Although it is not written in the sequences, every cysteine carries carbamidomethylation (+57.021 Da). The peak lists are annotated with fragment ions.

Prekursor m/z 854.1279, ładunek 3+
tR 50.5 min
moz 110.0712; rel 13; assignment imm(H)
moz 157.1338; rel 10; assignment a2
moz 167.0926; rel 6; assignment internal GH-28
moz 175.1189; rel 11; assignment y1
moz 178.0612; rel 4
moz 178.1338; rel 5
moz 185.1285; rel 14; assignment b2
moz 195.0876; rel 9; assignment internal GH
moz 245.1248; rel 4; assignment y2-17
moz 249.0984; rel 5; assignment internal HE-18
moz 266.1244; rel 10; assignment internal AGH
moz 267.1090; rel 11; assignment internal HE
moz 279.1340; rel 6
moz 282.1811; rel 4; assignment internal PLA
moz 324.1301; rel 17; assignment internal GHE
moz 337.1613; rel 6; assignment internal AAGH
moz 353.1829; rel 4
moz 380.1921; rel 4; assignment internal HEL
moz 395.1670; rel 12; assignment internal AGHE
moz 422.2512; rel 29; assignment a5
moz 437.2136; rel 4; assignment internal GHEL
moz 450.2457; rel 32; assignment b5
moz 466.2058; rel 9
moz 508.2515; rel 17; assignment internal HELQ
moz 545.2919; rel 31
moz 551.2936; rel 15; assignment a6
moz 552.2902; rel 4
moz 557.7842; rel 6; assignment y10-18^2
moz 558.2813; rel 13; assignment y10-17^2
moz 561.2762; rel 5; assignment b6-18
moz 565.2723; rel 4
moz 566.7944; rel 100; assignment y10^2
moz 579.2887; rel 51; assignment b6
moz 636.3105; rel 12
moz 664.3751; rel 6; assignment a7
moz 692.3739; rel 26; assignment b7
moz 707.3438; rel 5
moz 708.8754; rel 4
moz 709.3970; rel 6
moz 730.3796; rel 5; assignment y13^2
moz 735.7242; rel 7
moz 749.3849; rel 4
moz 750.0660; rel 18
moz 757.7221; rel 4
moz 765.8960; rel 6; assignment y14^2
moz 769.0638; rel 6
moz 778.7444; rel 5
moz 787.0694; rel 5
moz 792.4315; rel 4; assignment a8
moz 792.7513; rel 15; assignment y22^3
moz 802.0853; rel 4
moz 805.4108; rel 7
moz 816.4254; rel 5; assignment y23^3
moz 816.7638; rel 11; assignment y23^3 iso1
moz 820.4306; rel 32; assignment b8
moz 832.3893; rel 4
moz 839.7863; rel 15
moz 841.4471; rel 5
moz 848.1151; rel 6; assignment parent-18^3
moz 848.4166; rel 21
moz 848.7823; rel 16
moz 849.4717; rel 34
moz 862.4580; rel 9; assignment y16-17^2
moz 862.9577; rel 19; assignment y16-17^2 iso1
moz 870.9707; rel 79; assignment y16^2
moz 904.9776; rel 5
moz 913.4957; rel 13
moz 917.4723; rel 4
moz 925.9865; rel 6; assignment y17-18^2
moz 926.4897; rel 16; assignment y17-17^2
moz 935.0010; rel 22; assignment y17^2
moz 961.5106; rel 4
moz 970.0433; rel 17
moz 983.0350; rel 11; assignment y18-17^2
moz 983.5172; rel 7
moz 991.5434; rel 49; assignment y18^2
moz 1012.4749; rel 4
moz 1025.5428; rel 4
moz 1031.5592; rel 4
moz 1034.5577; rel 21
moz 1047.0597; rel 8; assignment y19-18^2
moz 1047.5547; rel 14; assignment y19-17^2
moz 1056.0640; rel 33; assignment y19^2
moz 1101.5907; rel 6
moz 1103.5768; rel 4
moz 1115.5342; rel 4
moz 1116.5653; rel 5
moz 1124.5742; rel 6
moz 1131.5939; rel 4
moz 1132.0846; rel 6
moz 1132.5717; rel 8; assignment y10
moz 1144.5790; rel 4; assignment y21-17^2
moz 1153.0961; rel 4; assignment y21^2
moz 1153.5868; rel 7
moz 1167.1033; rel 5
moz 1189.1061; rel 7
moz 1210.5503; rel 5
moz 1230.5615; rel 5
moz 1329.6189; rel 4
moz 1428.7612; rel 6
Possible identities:
  LAAGHELQPLAIVDQ[+0.9840]RPSSRASSR, probability 98%
Mods: deamidation on Q15 | Mass error: +4.0 ppm | Intensity explained: 67% | Backbone bonds with an ion: 11 of 23 | Species: Homo sapiens | Order taken from the database: G4-H5, P9-L10, I12-D14, Q15-S23

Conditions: The biological source of the sample is Homo sapiens. Sample details: clinical group: histologically normal; time: adult; material: spinal cord; extract: basic reversed-phase peptide fractionation; method: basic reversed-phase fractionation, LTQ Orbitrap Elite; fraction: 17. The peptides come from proteins digested with trypsin. Spectra were acquired by HCD fragmentation.